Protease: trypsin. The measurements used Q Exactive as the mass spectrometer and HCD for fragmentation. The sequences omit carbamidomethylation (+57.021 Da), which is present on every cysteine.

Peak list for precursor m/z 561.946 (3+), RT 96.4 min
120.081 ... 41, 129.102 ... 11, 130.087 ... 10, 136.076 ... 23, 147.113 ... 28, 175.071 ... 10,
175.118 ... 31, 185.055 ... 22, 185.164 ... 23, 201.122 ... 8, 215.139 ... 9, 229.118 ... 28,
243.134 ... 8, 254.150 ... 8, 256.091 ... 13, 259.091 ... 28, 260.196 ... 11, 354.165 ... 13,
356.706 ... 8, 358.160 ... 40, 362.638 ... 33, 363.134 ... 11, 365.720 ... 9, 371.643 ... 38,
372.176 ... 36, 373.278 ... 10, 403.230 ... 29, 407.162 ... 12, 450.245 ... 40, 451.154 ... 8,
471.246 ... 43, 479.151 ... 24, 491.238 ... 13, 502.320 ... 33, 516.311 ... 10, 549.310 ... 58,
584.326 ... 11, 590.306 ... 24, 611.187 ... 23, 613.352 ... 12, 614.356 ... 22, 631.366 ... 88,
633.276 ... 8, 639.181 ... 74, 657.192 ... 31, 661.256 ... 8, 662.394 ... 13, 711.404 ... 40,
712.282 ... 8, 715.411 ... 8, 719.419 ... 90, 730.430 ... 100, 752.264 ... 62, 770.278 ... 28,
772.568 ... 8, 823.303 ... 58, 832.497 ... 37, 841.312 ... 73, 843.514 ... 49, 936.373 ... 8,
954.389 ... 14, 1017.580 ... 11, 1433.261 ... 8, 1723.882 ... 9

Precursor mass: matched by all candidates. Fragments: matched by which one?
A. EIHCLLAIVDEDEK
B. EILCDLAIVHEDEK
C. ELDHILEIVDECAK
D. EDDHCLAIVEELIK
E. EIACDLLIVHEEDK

Best fit: D

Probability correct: 0.99
Annotation:
mz,ion
129.102,y1-H2O
130.087,y1-NH3
147.113,y1
201.122,VE-CO internal
215.139,EL-CO internal
229.118,VE internal
243.134,EL internal
259.091,EE internal
260.196,y2
354.165,EEL-H2O internal
358.160,VEE internal
365.720,y6 2+
372.176,EEL internal
373.278,y3
471.246,IVEE internal
479.151,b4-H2O
502.320,y4
613.352,y5-H2O
631.366,y5
639.181,b5-H2O
657.192,b5
730.430,y6
752.264,b6-H2O
770.278,b6
823.303,b7-H2O
841.312,b7
843.514,y7
936.373,b8-H2O
954.389,b8